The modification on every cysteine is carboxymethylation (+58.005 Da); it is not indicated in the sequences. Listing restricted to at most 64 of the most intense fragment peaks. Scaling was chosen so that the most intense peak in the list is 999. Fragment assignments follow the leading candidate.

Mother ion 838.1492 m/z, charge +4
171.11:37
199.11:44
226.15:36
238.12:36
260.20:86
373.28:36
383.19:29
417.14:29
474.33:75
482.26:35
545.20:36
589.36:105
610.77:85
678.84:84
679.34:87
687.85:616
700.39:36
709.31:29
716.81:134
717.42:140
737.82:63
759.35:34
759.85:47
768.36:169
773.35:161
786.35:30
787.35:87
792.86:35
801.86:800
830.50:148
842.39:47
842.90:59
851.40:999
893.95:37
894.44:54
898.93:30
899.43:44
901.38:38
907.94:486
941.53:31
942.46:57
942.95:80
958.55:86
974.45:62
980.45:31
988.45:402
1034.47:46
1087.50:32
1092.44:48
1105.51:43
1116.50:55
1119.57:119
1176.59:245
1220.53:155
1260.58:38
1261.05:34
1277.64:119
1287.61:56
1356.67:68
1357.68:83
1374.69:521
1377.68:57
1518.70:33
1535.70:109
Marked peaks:
ion	m/z
y2	260.20
y3	373.28
y4	474.33
y5	589.36
y6	717.42
y7	830.50
y8	958.55
y9	1119.57
y10	1176.59
y11	1277.64
y12	1374.69
y12++	687.85
y13	1535.70
y13++	768.36
b2	226.15
b10	1034.47
b11	1105.51
b12	1220.53
b12++	610.77
b14++	716.81
b15++	773.35
b16++	801.86
b17++	851.40
b18++	907.94
b19++	988.45
b21++	1087.50
y6-NH3	700.39
y8-NH3	941.53
y12-H2O	1356.67
y12-H2O++	678.84
y13-H2O++	759.35
y16-H2O++	893.95
b16-H2O++	792.86
b17-H2O++	842.39
b18-H2O++	898.93
b18-NH3++	899.43
internal-LG	171.11
internal-PT	199.11
internal-PDLG	383.19
internal-CPTG	417.14
internal-PDLGV	482.26
internal-PTGCQ	545.20
y12-H2O++ isotope	679.34
y13-H2O++ isotope	759.85
b17-H2O++ isotope	842.90
y16-H2O++ isotope	894.44
y12-H2O isotope	1357.68
Best hit: KPPDAGGCLHADPDLGVLCPTGCQLQDTLLK
Probability correct: 0.99
Modifications: only the fixed ones
Elemental formula: C142H229N37O50S3
Cleavages seen: 20 of 30
Observed mass: 3348.568 Da
Order not shown by the fragments: K1-P2, P3-H10, P13-D14, L30-K31

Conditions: This sample is of Sus scrofa origin. Recorded for this sample: material: vocal fold; treatment: native (not decellularized). Proteolysis was carried out with trypsin. Acquisition instrument: Orbitrap Fusion.